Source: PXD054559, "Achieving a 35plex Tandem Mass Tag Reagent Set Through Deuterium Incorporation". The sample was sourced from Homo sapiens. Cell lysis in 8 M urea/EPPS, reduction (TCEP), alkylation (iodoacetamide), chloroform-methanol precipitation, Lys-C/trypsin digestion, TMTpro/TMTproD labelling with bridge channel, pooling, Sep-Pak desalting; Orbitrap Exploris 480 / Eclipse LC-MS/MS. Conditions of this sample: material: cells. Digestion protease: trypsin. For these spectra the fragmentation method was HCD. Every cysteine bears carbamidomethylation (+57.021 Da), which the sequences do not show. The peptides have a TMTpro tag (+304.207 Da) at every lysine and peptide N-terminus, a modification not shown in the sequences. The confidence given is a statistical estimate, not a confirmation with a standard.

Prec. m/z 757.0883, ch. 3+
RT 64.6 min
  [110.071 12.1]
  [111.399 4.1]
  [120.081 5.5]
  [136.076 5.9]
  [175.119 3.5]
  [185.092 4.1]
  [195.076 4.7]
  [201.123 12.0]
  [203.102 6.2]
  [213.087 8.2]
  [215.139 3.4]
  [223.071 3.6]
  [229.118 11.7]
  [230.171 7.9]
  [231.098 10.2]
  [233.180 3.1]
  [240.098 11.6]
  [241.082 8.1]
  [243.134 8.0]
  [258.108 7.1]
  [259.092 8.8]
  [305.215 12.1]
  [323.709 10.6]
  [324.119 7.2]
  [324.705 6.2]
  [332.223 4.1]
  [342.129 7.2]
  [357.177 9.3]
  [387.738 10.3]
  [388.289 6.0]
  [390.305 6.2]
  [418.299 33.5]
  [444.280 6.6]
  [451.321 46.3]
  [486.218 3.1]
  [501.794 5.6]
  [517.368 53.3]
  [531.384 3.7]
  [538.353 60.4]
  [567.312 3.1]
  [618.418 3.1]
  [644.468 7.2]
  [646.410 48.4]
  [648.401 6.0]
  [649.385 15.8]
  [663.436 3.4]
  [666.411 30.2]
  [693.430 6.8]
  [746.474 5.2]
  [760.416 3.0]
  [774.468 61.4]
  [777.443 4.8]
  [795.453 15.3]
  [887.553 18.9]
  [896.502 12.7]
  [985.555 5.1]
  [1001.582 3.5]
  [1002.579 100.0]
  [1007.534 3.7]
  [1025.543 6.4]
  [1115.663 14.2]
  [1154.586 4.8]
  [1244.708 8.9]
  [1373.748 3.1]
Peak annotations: VE-CO internal = 201.123, ET-CO internal = 203.102, ET-H2O internal = 213.087, IE-CO internal = 215.139, VE internal = 229.118, ET internal = 231.098, EQ-H2O internal = 240.098, EE-H2O internal = 241.082, IE internal = 243.134, EQ internal = 258.108, EE internal = 259.092, whole tag = 305.215, y3-H2O^2+ = 324.705, VEQ internal = 357.177, a1 = 390.305, b1 = 418.299, y1 = 451.321, EQLD internal = 486.218, b2 = 517.368, y2 = 538.353, a3 = 618.418, b3 = 646.410, y3-H2O = 648.401, y3-NH3 = 649.385, y3 = 666.411, a4 = 746.474, b4 = 774.468, y4-H2O = 777.443, y4 = 795.453, b5 = 887.553, y5 = 896.502, b6-NH3 = 985.555, b6 = 1002.579, y6-H2O = 1007.534, y6 = 1025.543, b7 = 1115.663, y7 = 1154.586, b8 = 1244.708, b9 = 1373.748
Candidate: LVEQLDIEETEQSK
Confidence: 99%
Chemical formula: C86[13C]14H167N19[15N]4O35; Calculated mass: 2268.2346 Da; Error: +3.7 ppm; Explained intensity: 83%; Cleavages seen: 13 of 13; Order not fixed by the main ion series: none